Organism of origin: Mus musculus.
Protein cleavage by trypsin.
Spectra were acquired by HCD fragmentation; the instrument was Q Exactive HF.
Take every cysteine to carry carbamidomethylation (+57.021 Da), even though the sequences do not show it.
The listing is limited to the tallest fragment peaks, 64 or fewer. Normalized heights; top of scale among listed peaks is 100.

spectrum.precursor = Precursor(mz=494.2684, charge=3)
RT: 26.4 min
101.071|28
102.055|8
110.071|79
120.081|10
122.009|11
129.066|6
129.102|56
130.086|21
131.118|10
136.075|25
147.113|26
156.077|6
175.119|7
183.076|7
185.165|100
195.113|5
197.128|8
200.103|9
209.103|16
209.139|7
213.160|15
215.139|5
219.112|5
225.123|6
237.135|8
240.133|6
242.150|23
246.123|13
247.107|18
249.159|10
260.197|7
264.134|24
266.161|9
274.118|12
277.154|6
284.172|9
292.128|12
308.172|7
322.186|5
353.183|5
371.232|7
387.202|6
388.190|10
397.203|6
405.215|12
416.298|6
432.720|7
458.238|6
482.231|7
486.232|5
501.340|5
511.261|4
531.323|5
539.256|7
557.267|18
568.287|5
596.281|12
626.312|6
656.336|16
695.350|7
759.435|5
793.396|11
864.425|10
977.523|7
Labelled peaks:
101.07: imm Q
110.07: imm H
129.10: y1-H2O
130.09: y1-NH3
136.08: imm Y
147.11: y1
185.17: a2
200.10: y3^2
209.10: internal AH
209.14: internal HV-CO
213.16: b2
237.14: internal HV
242.15: internal IQ
249.16: internal YL-CO
264.13: internal QY-CO
266.16: y2-H2O
277.15: internal YL
284.17: y2
292.13: internal QY
308.17: internal AHV
322.19: internal LAH
397.20: y7^2
405.22: internal IQY
432.72: y8^2
486.23: y4
539.26: y5-H2O
557.27: y5
626.31: y11-NH3^2
656.34: y6
793.40: y7
864.43: y8
977.52: y9
What it could be:
1. VIQYLAHVASS(fo)HK 55%
2. VIQYLAHVAS(fo)SHK 35%